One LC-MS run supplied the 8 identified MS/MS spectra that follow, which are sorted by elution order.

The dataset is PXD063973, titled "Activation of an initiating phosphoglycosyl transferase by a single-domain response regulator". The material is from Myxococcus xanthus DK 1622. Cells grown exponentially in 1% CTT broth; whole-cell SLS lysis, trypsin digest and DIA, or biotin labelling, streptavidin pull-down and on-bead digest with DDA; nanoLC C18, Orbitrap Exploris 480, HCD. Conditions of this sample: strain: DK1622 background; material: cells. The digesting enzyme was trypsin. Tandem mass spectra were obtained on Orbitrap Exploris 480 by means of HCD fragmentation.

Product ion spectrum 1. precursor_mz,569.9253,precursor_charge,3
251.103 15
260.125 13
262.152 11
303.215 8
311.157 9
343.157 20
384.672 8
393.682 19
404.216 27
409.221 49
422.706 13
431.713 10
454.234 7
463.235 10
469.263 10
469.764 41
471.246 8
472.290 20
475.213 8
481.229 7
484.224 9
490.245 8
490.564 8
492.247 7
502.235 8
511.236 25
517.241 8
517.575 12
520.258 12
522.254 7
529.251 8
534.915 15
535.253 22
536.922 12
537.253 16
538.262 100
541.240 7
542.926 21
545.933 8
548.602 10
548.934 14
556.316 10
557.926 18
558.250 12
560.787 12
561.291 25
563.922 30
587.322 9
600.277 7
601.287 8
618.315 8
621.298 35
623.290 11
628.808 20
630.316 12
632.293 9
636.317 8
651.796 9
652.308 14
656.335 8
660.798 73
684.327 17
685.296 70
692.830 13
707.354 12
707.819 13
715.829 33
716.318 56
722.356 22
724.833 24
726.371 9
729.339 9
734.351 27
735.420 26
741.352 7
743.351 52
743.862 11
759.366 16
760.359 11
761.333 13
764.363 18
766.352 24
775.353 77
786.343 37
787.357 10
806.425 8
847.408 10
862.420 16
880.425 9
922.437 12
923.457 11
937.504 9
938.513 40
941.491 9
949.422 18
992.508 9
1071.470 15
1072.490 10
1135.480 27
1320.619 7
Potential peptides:
* SATQGKGEYTM(+15.99)EFSR - confident
Monoisotopic mass: 1706.7570 Da
Precursor error: -1.7 ppm
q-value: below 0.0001
Order taken from the database: S1-A2, S14-R15
Interpreted peaks:
260.125  b3
262.152  y2
311.157  y5-CH4SO++
343.157  y5++
384.672  y6-H2O++
393.682  y6++
409.221  y3
475.213  y7++
517.241  y13+++
517.575  y13+++ isotope
520.258  y4-H2O
538.262  y4
563.922  parent-H2O+++
621.298  y5-CH4SO
623.290  y10-H2O++
630.316  b7
632.293  y10++
651.796  y11-H2O++
660.798  y11++
685.296  y5
692.830  y12-CH4SO++
715.829  y12-H2O++
716.318  y12-NH3++
724.833  y12++
741.352  b8-H2O
743.351  y13-CH4SO++
759.366  b8
766.352  y13-H2O++
775.353  y13++
786.343  y6
922.437  b9
949.422  y7
1135.480  y9

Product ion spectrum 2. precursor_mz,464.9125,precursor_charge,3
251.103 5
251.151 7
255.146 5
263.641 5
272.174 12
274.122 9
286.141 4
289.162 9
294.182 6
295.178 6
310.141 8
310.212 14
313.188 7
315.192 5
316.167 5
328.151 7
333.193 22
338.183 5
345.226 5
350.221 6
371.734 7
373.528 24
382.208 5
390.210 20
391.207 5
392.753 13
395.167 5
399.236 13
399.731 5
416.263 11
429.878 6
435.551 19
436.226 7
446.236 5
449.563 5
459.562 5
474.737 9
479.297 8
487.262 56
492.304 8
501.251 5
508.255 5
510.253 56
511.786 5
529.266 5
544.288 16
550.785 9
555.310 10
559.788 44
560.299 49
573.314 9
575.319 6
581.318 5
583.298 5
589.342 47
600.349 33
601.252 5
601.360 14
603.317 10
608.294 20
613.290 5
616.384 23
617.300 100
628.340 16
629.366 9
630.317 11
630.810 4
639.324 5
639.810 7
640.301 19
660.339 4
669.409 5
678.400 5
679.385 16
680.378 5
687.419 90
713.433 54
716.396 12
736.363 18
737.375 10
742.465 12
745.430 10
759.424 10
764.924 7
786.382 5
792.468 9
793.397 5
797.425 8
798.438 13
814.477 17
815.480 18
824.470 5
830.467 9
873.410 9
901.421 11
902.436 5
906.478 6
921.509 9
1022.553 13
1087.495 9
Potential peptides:
* AADHLLDLGPTGGR - probable
Monoisotopic mass: 1391.7157 Da
Precursor error: -0.0 ppm
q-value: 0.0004
Order taken from the database: A1-H4, L6-D7, G12-R14
Interpreted peaks:
263.641  y6-H2O++
289.162  y3
390.210  y4
395.167  b4
487.262  y5
508.255  b5
544.288  y6
736.363  b7
906.478  b9
Likely also present: LQASLAGLR (2+), giving b3 313.188, y3 345.226, y4 416.263, y7 687.419

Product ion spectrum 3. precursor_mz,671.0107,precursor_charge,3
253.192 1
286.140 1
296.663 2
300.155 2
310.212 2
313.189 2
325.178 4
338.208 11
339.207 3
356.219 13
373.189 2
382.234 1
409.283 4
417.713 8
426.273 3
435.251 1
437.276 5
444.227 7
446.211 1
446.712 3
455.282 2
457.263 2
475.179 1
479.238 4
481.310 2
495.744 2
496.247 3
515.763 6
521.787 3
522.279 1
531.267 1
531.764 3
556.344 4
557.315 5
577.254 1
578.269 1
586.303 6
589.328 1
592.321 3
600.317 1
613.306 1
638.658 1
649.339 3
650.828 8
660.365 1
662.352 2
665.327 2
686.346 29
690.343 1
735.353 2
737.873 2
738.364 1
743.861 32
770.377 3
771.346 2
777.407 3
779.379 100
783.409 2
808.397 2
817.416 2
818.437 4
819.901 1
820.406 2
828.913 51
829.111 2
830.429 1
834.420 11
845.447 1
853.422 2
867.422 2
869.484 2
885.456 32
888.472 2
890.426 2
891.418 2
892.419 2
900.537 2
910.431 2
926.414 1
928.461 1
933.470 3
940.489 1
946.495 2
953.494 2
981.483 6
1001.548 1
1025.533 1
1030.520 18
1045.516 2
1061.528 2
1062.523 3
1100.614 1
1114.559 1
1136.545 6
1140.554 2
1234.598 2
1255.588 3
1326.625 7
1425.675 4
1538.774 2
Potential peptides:
* HGAVNLGQGFPDFDGPAAIK - probable
Monoisotopic mass: 2009.9959 Da
Precursor error: +7.1 ppm
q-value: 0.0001
Order taken from the database: H1-N5, F13-D14, G15-K20
Interpreted peaks:
296.663  b6++
325.178  b7++
417.713  b9++
479.238  b5
515.763  y10++
531.267  b11-NH3++
556.344  y6
592.321  b6
649.339  b7
665.327  parent-NH3+++
777.407  b8
818.437  y8
834.420  b9
928.461  y19-H2O++
933.470  y9
953.494  a10
981.483  b10
1030.520  y10
1061.528  b11-NH3
1234.598  y12

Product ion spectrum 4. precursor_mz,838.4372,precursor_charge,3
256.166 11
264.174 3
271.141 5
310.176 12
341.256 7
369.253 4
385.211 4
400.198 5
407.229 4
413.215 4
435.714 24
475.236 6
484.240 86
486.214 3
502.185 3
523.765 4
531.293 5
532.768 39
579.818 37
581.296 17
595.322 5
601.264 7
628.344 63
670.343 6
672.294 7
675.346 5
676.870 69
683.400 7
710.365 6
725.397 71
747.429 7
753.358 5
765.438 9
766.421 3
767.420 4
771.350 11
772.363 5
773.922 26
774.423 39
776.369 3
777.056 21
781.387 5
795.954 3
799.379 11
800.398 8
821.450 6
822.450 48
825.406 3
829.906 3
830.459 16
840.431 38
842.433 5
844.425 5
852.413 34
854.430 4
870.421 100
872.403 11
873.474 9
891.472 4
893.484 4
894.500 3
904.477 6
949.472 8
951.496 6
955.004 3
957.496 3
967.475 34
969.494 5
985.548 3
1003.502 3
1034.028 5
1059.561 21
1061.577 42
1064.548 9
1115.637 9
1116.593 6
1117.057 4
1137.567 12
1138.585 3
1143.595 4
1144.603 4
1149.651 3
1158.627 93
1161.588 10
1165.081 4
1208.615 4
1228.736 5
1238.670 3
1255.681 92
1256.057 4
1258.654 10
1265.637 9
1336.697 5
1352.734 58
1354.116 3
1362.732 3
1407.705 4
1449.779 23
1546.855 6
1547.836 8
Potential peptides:
* VVGLDGEEAPPPPPPPAQGITAFTR - confident
Monoisotopic mass: 2512.2962 Da
Precursor error: -2.6 ppm
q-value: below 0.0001
Order taken from the database: V1-G3, D5-E7, P16-A17, Q18-I20, T21-R25
Interpreted peaks:
256.166  b3
341.256  a4
369.253  b4
385.211  int(VGLD)
531.293  y10++
579.818  y11++
595.322  y5
628.344  y12++
670.343  b7
676.870  y13++
725.397  y14++
773.922  y15++
774.423  y15++ isotope
799.379  b8
822.450  y16++
852.413  b9-H2O
870.421  b9
893.484  y8
949.472  b10-H2O
967.475  b10
1061.577  y10
1158.627  y11
1161.588  b12
1238.670  y12-NH3
1255.681  y12
1352.734  y13
1449.779  y14
1546.855  y15

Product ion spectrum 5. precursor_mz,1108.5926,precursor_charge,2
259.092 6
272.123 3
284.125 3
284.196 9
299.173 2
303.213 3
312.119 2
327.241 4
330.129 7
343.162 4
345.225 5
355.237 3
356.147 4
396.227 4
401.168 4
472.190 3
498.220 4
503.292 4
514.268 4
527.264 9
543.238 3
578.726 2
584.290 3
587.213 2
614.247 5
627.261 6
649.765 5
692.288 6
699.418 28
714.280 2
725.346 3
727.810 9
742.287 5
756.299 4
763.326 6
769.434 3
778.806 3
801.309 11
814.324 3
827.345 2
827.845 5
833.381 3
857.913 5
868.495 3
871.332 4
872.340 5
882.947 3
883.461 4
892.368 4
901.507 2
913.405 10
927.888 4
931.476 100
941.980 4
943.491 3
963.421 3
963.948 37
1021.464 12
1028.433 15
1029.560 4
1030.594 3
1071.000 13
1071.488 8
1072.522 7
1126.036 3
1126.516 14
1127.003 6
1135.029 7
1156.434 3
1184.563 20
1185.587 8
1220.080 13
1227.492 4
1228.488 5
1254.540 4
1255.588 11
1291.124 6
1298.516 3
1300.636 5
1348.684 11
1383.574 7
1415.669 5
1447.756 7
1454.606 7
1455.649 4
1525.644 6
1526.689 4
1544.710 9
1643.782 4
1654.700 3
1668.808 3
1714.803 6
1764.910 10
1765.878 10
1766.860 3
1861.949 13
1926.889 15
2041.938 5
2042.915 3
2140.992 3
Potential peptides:
* LIGAPPGYVGFDQGGLLTDAVR - probable
Monoisotopic mass: 2215.1637 Da
Precursor error: +3.1 ppm
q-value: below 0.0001
Order taken from the database: L1-G3, P6-Y8, G10-D12, G14-D19, A20-R22
Interpreted peaks:
284.196  b3
327.241  a4
345.225  y3
355.237  b4
514.268  int(PPGYV)
769.434  b8
868.495  b9
882.947  y17++
901.507  y9
931.476  y18++
1029.560  y10
1348.684  y13
1447.756  y14
1764.910  y17
1861.949  y18

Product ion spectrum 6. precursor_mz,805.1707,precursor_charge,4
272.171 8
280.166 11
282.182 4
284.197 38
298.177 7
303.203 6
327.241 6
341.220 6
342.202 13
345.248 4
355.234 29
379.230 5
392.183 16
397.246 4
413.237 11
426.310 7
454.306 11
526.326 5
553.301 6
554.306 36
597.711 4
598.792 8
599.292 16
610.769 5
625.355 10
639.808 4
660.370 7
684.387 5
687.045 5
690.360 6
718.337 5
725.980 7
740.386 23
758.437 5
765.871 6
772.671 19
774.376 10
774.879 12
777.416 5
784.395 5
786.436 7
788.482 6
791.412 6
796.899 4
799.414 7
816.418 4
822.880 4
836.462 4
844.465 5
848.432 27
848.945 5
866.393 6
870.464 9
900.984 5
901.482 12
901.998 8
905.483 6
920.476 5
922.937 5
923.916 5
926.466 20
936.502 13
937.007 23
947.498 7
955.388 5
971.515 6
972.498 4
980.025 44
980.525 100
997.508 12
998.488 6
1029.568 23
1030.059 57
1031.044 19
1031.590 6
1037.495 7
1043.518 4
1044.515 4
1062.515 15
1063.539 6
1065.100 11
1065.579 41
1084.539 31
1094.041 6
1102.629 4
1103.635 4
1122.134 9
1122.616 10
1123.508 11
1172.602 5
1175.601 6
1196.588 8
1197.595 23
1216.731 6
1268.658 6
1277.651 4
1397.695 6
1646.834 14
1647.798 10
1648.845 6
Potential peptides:
* KIGMTQVFNDEGNLVPVTVIDVGTC(+57.02)QVVGK - probable
Monoisotopic mass: 3216.6523 Da
Precursor error: +0.4 ppm
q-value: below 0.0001
Order taken from the database: K1-V7, N9-L14, P16-T18, C25-V27, V28-K30
Interpreted peaks:
282.182  b3-NH3
303.203  y3
690.360  y6
758.437  b7
765.871  b14-NH3++
774.376  b14++
774.879  b14++ isotope
777.416  y15-H2O++
786.436  y15++
791.412  y7
848.432  y8
905.483  b8
947.498  y9
972.498  b18++
1044.515  y10-H2O
1062.515  y10
1175.601  y11
1646.834  b15
Likely also present: LVEALSAWWPNAPR (2+), giving y2 272.171, b3 342.202, b4 413.237, b5 526.326, y5 554.306, y6 740.386, y7 926.466, y9 1084.539, y11 1268.658, y12 1397.695

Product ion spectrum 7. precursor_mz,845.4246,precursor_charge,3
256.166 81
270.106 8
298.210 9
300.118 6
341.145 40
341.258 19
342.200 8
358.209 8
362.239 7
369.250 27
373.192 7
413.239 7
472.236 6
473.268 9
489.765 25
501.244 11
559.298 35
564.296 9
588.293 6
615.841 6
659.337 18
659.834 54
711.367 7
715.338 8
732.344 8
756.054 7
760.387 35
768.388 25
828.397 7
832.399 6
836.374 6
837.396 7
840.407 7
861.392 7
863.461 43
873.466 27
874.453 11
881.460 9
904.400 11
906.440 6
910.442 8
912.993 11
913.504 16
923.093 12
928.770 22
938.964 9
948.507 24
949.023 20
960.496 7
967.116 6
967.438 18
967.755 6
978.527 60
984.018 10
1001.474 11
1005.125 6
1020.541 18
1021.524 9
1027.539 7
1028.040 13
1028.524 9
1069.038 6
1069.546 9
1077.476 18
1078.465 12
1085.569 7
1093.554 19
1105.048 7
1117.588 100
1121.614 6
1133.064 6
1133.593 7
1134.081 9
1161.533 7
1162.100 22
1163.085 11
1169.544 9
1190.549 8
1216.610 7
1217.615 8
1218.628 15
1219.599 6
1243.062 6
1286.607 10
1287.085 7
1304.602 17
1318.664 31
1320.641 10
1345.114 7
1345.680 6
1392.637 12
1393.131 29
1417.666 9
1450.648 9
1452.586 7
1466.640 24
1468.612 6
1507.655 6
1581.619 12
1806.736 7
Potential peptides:
* IELSAAM(+15.99)ETDINLPFLTADATGPK - probable
Monoisotopic mass: 2533.2622 Da
Precursor error: -4.0 ppm
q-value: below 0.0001
Order taken from the database: I1-E8, T9-D10, A20-K24
Interpreted peaks:
473.268  y5
559.298  y11++
588.293  y6
615.841  y12++
659.337  y7
760.387  y8
861.392  b8
873.466  y9
1020.541  y10
1077.476  b10
1117.588  y11
1190.549  b11
1286.607  b12-H2O
1304.602  b12
1417.666  b13
Likely also present: LAALLDPDSFEEFDKELEPQDPLGFSDSKK (4+), giving b3 256.166, y3 362.239, b4 369.250, y5 564.296, y6 711.367, y7 768.388, y9 978.527, y10 1093.554, y12 1318.664

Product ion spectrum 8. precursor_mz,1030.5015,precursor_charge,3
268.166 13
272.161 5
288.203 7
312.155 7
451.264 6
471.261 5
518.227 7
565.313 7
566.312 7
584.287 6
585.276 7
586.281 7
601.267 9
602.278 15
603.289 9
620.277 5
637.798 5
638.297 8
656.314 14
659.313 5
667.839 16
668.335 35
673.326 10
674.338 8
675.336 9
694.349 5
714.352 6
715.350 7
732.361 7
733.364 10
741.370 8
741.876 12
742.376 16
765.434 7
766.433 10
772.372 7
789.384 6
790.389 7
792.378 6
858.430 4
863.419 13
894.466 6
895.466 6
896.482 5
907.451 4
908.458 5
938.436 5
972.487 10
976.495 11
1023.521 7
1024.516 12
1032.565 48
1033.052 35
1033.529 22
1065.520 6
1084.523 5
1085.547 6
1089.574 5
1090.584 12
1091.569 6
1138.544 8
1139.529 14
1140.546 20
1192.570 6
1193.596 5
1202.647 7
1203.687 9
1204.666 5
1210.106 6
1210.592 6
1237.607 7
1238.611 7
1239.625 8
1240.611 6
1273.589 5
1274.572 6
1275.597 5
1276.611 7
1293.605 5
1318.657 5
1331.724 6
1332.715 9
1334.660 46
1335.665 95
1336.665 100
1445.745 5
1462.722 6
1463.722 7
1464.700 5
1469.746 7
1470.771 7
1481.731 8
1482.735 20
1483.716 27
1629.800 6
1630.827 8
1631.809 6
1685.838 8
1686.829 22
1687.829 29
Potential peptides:
* ATIANMAPEYGATIGFFPVDEESLNYLR - probable
Monoisotopic mass: 3088.4852 Da
Precursor error: -0.8 ppm
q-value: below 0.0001
Order taken from the database: A1-N5, M6-A7, P8-I14, G15-F16, S23-L24, L27-R28
Interpreted peaks:
268.166  b3-H2O
272.161  int(TIG)
288.203  y2
312.155  int(PVD)
451.264  y3
471.261  b5
518.227  int(PEYGA)
565.313  y4
584.287  b6-H2O
585.276  b6-NH3
656.314  b7-NH3
659.313  y11-NH3++
667.839  y11++
673.326  b7
732.361  y12-H2O++
741.370  y12++
741.876  y12++ isotope
742.376  y12++ 2nd isotope
765.434  y6
894.466  y7
895.466  y7 isotope
1023.521  y8
1024.516  parent-H2O+++
1138.544  y9
1237.607  y10
1238.611  y10 isotope
1239.625  y10 2nd isotope
1273.589  b13-H2O
1274.572  b13-NH3
1334.660  y11
1463.722  y12-H2O
1464.700  y12-NH3
1481.731  y12
1685.838  y14